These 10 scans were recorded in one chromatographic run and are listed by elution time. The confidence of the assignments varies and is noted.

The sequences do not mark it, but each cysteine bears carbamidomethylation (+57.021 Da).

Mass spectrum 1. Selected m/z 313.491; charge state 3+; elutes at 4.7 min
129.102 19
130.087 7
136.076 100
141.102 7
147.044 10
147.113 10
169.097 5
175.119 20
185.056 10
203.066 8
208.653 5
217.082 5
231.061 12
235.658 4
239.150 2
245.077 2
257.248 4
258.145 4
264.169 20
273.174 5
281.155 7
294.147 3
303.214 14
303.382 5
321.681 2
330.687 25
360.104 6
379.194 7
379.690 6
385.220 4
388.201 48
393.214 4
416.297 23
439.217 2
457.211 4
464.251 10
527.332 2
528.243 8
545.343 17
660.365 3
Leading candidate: YDDELKR - firm, 99%
Formula: C40H63N11O15; Observed mass: 937.451 Da
Interpreted peaks: 175.119 = y1, 303.214 = y2, 416.297 = y3, 208.653 = y3²⁺, 545.343 = y4, 273.174 = y4²⁺, 660.365 = y5, 330.687 = y5²⁺, 388.201 = y6²⁺, 527.332 = y4-H2O, 264.169 = y4-H2O²⁺, 321.681 = y5-H2O²⁺, 379.194 = y6-H2O²⁺, 379.690 = y6-NH3²⁺, 203.066 = int(DD-CO), 217.082 = int(DE-CO), 231.061 = int(DD), 245.077 = int(DE), 360.104 = int(DDE), 136.076 = Imm-Y

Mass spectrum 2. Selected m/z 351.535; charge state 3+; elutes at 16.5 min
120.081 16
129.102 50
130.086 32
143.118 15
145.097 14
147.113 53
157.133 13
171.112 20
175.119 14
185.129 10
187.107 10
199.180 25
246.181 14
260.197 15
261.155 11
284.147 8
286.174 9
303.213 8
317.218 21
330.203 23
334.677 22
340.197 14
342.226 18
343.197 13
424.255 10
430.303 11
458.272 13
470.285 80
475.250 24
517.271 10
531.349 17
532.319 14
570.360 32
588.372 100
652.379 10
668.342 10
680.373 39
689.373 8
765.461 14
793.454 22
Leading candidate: M[+15.9949]LLFTQKR - speculative, 30% or TALVHN[+0.9840]GLAR - speculative, 5%
Observed mass: 1051.583 Da
Interpreted peaks for the leading candidate: 175.119 = y1, 303.213 = y2, 532.319 = y4, 340.197 = y5²⁺, 330.203 = parent-CH4SO³⁺, 120.081 = Imm-F

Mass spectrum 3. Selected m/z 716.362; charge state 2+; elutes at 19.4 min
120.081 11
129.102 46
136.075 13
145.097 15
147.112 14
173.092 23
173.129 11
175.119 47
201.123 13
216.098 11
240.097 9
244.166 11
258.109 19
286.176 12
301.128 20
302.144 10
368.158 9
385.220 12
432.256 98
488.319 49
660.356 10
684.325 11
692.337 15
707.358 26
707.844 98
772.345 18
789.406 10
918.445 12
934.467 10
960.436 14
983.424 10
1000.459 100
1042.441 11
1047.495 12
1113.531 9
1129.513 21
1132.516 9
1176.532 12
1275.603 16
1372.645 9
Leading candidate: not identified
Observed mass: 1430.709 Da

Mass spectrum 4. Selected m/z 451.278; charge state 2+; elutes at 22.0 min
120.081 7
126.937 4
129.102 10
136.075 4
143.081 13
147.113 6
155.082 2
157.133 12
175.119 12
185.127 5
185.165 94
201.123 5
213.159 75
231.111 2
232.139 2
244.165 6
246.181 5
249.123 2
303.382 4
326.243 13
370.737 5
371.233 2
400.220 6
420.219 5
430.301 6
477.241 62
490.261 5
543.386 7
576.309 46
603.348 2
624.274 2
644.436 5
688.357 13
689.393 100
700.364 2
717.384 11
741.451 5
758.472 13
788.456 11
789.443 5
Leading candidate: AANTLAIVK with an M+1 precursor - good, 90%
Formula: C40H73N11O12; Observed mass: 900.541 Da (M+1 peak)
Interpreted peaks: 147.113 = y1, 246.181 = y2, 430.301 = y4, 543.386 = y5, 644.436 = y6, 758.472 = y7, 143.081 = b2, 129.102 = y1-H2O, 741.451 = y7-NH3, 370.737 = y7-H2O²⁺

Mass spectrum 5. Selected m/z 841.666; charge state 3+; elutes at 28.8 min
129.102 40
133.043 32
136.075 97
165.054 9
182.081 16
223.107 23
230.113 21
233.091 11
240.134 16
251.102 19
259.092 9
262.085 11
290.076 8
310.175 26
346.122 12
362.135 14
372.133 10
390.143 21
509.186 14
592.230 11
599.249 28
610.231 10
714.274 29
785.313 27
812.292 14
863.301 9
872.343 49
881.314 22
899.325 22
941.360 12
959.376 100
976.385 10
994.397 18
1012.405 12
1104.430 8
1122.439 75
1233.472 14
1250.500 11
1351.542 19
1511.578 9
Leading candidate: no peptide assigned
Observed mass: 2521.976 Da

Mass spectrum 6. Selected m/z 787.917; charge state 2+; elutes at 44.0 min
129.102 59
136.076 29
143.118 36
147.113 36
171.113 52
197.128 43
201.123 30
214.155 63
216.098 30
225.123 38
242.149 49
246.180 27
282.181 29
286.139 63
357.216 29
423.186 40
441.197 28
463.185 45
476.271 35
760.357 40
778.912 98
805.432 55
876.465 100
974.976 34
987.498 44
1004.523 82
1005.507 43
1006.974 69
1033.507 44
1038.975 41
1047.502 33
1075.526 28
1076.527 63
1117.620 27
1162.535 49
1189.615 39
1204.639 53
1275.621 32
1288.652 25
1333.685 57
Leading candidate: VADVIAEQLGVESDK with an M+2 precursor - tentative, 50%
Observed mass: 1573.819 Da (M+2 peak)
Interpreted peaks: 147.113 = y1, 1075.526 = y10, 171.113 = b2, 286.139 = b3, 129.102 = y1-H2O, 143.118 = a2, 1076.527 = y10 13C

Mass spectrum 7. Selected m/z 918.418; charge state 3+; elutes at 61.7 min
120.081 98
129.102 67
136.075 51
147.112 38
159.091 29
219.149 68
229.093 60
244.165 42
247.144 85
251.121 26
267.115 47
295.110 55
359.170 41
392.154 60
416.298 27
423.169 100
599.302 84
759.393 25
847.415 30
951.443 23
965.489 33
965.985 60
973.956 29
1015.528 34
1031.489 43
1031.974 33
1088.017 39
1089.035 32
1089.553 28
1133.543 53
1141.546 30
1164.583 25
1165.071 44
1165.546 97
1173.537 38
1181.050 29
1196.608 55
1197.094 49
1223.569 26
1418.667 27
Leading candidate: NNYWLDWNDLSSEEQVEETRPK with an M+1 precursor - good, 90%
Formula: C120H174N32O43; Observed mass: 2752.232 Da (M+1 peak)
Interpreted peaks: 147.112 = y1, 244.165 = y2, 759.393 = y6, 1418.667 = y12, 973.956 = y16²⁺, 1088.017 = y18²⁺, 1181.050 = y19²⁺, 229.093 = b2, 392.154 = b3, 129.102 = y1-H2O, 136.075 = Imm-Y, 159.091 = Imm-W

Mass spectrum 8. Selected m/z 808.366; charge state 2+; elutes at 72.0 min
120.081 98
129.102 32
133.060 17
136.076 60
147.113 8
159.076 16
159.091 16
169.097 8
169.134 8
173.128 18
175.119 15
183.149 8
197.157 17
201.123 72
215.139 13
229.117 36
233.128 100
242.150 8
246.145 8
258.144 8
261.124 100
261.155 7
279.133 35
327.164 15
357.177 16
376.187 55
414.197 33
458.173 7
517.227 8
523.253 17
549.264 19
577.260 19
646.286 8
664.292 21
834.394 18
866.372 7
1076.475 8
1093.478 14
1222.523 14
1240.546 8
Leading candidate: DIQGYSGLSGDFPYP - firm, 99%
Formula: C74H102N16O25; Observed mass: 1614.717 Da
Interpreted peaks: 279.133 = y2, 376.187 = y3, 523.253 = y4, 229.117 = b2, 357.177 = b3, 414.197 = b4, 577.260 = b5, 664.292 = b6, 834.394 = b8, 1093.478 = b11, 1240.546 = b12, 261.124 = y2-H2O, 646.286 = b6-H2O, 201.123 = a2, 549.264 = a5, 242.150 = int(IQ), 258.144 = int(SGL), 120.081 = Imm-F, 136.076 = Imm-Y

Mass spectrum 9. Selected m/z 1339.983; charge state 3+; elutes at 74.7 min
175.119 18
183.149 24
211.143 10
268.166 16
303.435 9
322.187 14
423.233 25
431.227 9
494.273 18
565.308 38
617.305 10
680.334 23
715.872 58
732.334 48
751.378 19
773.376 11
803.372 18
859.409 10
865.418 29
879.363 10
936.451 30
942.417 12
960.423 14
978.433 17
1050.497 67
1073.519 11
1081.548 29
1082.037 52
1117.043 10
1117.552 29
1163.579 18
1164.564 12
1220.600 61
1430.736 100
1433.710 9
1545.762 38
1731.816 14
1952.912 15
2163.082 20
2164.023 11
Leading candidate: STSTSSSSATVSSTDLGVQAPIGYWDPLGLNANADAATFR with an M+2 precursor - good, 90%
Formula: C172H267N47O64; Observed mass: 4016.927 Da (M+2 peak)
Interpreted peaks: 175.119 = y1, 322.187 = y2, 423.233 = y3, 494.273 = y4, 565.308 = y5, 680.334 = y6, 751.378 = y7, 865.418 = y8, 936.451 = y9, 1050.497 = y10, 1163.579 = y11, 1220.600 = y12, 1430.736 = y14, 715.872 = y14²⁺, 1545.762 = y15, 879.363 = b10-H2O, 978.433 = b11-H2O, 183.149 = int(PI-CO), 211.143 = int(PI), 268.166 = int(PIG), 431.227 = int(PIGY), 617.305 = int(PIGYW), 732.334 = int(PIGYWD)

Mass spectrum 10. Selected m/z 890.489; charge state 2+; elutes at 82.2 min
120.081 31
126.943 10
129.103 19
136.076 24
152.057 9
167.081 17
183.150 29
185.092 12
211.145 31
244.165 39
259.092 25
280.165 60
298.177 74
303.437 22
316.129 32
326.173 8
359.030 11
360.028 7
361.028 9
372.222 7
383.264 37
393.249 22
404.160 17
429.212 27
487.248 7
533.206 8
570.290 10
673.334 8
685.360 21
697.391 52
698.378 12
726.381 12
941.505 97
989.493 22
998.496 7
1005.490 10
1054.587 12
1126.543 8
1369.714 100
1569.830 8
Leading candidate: LPSLPW[+31.9898]LPFPLDQPK - good, 90%
Formula: C87H130N18O22; Source protein: Protein NPC2-like (Npc2a, A0A2B4SA10); Observed mass: 1778.963 Da
Interpreted peaks: 244.165 = y2, 372.222 = y3, 487.248 = y4, 697.391 = y6, 941.505 = y8, 1054.587 = y9, 1369.714 = y11, 685.360 = y11²⁺, 1569.830 = y13, 211.145 = b2, 298.177 = b3, 726.381 = b6, 129.103 = y1-H2O, 280.165 = b3-H2O, 393.249 = b4-H2O, 183.150 = a2, 167.081 = int(PS-H2O), 185.092 = int(PS), 316.129 = int(PW[+31.9898]), 326.173 = int(PLD), 429.212 = int(LPW[+31.9898]), 570.290 = int(PFPLD), 673.334 = int(PW[+31.9898]LPF), 120.081 = Imm-F

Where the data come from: Enzyme used for proteolysis: trypsin. Fragmentation: HCD.